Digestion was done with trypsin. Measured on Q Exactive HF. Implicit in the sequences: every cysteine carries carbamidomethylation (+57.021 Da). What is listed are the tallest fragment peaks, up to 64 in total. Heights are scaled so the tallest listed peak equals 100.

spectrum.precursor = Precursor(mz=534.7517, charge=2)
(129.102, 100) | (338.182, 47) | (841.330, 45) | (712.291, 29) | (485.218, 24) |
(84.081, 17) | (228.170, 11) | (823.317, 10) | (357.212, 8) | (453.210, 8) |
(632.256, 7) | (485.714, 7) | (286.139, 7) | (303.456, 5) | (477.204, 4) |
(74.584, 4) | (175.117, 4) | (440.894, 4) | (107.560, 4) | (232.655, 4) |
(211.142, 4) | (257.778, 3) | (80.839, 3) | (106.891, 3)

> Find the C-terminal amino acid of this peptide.
That is arginine (R).

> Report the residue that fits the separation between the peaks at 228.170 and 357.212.
Gap of 129.042 observed, consistent with residue mass 129.043 for glutamate (E).

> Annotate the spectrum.
y1 +R	175.117
y2 +Y	338.182
y3 +D	453.210
y6 +GSD	712.291
y7 +E	841.330
y8++ +K	485.218
b2 +VK	228.170
b3 +E	357.212
y7-H2O	823.317
b2-NH3	211.142
Imm-K-NH3	84.081

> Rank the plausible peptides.
1. VKEGSDDYR, 99%

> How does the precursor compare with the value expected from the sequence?
That is an error of +0.5 ppm, since the calculated m/z is 534.7515.

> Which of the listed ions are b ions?
b2 and b3.

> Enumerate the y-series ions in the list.
y1, y2, y3, y6, y7 and y8.

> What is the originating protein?
Aspartyl/glutamyl-tRNA(Asn/Gln) amidotransferase subunit B (gatB, A0ABM5LTF7), residues 261 to 269.